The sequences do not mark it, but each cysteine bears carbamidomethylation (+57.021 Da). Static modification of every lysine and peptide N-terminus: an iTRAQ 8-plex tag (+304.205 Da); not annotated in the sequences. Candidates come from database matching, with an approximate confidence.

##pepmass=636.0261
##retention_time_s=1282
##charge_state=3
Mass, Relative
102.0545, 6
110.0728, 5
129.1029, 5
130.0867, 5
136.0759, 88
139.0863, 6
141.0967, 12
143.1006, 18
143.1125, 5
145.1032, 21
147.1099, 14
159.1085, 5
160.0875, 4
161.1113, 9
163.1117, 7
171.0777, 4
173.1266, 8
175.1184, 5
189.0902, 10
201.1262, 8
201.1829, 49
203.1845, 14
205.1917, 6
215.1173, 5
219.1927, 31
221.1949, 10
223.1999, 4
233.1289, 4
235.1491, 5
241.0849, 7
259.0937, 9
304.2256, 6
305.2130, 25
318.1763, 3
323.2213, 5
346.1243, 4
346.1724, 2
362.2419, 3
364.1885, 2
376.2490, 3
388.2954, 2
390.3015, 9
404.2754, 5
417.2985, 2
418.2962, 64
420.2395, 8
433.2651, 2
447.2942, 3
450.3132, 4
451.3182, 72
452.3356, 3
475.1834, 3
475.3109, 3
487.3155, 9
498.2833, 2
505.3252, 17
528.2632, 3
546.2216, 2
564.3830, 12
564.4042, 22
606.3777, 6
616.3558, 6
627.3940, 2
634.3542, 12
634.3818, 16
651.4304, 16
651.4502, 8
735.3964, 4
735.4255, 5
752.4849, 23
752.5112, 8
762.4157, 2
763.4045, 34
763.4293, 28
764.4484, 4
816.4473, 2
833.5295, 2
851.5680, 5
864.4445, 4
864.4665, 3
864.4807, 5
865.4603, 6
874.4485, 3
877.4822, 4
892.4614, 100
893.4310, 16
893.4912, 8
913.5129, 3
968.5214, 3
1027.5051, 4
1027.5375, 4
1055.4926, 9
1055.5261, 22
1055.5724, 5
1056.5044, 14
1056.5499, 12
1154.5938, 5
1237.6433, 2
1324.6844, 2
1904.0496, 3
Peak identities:
m/z 451.3182: y1
m/z 564.4042: y2
m/z 651.4304: y3
m/z 752.4849: y4
m/z 418.2962: b1
m/z 505.3252: b2
m/z 634.3818: b3
m/z 763.4045: b4
m/z 892.4614: b5
m/z 1055.5261: b6
m/z 1154.5938: b7
m/z 833.5295: y5-18
m/z 487.3155: b2-18
m/z 616.3558: b3-18
m/z 874.4485: b5-18
m/z 1237.6433: b8-18
m/z 390.3015: a1
m/z 606.3777: a3
m/z 735.4255: a4
m/z 864.4665: a5
m/z 201.1262: int(VT)
m/z 241.0849: int(EE-18)
m/z 259.0937: int(EE)
m/z 346.1243: int(SEE)
m/z 364.1885: int(YVT)
m/z 102.0545: imm. E
m/z 136.0759: imm. Y
m/z 305.2130: cleaved tag
Match: ISEEEYVTSIK (confidence 99%)
Molecular formula: C71[13C]14H140N18[15N]2O28; Monoisotopic mass: 1905.0556 Da; Intensity explained: 53%; Bonds covered: 10 of 10; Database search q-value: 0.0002; Measured neutral mass: 1905.056 Da; Order not fixed by the main ion series: none

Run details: Organism(s): Arachis hypogaea. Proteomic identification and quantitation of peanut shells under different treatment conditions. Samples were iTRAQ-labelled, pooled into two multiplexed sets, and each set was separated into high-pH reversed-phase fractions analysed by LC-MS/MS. Sample details: run type: fraction series; material: shell; extract: high-pH reversed-phase peptide fraction; itraq channels: mixed treatment conditions. Digestion enzyme: trypsin. Data were collected on TripleTOF 5600.